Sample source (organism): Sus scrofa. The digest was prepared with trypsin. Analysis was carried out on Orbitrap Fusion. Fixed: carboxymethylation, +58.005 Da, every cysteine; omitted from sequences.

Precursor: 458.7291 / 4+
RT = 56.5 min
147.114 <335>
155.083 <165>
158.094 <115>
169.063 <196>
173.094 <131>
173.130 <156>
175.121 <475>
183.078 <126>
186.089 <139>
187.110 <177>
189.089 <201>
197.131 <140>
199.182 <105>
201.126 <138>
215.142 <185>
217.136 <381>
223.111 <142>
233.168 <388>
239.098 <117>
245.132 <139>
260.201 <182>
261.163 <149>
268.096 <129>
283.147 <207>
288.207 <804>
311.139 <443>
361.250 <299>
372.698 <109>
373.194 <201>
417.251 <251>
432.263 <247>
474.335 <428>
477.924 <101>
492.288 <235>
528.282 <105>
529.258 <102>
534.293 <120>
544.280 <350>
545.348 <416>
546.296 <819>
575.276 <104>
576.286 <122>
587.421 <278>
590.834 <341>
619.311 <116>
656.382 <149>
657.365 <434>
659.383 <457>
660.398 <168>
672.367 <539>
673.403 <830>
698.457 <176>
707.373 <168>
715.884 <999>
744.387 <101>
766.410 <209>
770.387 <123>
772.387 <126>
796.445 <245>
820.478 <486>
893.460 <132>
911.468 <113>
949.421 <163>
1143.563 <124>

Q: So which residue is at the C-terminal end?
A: R, arginine.

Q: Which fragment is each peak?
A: 175.121 = y1 +R, 288.207 = y2 +I, 417.251 = y3 +E, 546.296 = y4 +E, 659.383 = y5 +I, 796.445 = y6 +H, 911.468 = y7 +D, 534.293 = y8^2+ +R, 590.834 = y9^2+ +I, 672.367 = y10^2+ +Y, 715.884 = y11^2+ +S, 766.410 = y12^2+ +T, 186.089 = b2 +AN, 528.282 = y4-H2O, 893.460 = y7-H2O, 707.373 = y11-NH3^2+, 169.063 = b2-NH3, 158.094 = a2

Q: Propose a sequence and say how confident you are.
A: ANDTSYIRDHIEEIR (confident)

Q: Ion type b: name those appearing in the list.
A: b2.

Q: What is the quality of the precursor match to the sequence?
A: That is an error of +0.7 ppm, since the calculated m/z is 458.7288.

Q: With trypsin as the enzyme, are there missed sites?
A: 1 missed, following R8.